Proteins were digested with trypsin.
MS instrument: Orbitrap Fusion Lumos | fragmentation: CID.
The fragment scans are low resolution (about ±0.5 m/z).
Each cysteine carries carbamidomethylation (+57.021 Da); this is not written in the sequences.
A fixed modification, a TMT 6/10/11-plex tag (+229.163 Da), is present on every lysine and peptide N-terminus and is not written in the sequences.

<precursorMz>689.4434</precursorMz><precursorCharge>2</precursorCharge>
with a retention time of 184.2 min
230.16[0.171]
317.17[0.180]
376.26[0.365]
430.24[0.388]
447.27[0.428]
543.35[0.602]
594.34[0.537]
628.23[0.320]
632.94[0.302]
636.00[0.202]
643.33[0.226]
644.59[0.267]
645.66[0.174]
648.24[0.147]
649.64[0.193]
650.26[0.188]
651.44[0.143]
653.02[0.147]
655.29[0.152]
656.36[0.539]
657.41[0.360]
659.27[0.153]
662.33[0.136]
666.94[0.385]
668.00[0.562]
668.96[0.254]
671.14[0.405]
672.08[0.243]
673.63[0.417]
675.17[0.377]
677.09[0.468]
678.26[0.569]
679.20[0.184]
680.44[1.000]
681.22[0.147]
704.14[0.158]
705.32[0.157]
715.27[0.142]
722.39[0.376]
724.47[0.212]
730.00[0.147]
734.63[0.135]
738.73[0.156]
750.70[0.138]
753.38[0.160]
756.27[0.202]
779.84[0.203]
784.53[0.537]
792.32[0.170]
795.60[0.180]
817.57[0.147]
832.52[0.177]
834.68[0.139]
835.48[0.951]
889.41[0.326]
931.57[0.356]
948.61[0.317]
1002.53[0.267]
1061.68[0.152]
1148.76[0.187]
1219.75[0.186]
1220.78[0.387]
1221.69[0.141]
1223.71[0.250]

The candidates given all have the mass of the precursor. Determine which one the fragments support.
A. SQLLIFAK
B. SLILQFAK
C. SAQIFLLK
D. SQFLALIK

Select B (SLILQFAK).

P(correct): 0.99
Explained peaks: 317.17 (b1); 376.26 (y1); 430.24 (b2); 447.27 (y2); 543.35 (b3); 594.34 (y3); 656.36 (b4); 680.44 (precursor-H2O++); 722.39 (y4); 784.53 (b5); 835.48 (y5); 931.57 (b6); 948.61 (y6); 1002.53 (b7); 1061.68 (y7)